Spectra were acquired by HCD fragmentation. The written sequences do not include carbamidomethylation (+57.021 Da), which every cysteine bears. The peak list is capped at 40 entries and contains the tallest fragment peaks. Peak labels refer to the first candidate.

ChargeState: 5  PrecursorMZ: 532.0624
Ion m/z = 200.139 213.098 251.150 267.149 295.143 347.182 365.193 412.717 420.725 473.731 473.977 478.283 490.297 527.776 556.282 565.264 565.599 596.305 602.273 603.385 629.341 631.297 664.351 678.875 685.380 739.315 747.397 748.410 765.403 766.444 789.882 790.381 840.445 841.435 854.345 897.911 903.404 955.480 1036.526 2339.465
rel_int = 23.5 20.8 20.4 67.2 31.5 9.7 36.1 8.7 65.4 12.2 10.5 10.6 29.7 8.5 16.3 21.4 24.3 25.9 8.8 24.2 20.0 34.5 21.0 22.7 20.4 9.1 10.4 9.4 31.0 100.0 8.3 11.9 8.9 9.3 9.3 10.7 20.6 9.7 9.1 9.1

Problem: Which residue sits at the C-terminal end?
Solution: Histidine, symbol H.

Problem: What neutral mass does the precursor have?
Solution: In daltons, 2655.276, from (m/z − 1.00728) × 5.

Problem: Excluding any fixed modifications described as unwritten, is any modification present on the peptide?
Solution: No, nothing to report.

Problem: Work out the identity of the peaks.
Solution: 213.098 -> y2; 556.282 -> y5; 840.445 -> y7; 420.725 -> y7^2+; 955.480 -> y8; 527.776 -> y9^2+; 596.305 -> y10^2+; 789.882 -> y14^2+; 565.264 -> y15^3+; 897.911 -> y16^2+; 631.297 -> y17^3+; 365.193 -> b3; 478.283 -> b4; 664.351 -> b5; 765.403 -> b6; 1036.526 -> y9-H2O; 347.182 -> b3-H2O; 747.397 -> b6-H2O; 200.139 -> a2; 251.150 -> IH internal; 565.599 -> y15^3+ isotope; 790.381 -> y14^2+ isotope

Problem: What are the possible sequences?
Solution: NIHLWTPTDGGSWHVDQRPFVGH [secure, 99%]

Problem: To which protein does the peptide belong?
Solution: Glutamate-rich WD repeat-containing protein 1 (GRWD1, Q9BQ67), residues 238 to 260.

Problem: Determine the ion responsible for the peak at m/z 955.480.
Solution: m/z 955.480 is due to y8, that is, the last 8 residues (DQRPFVGH), charge 1+.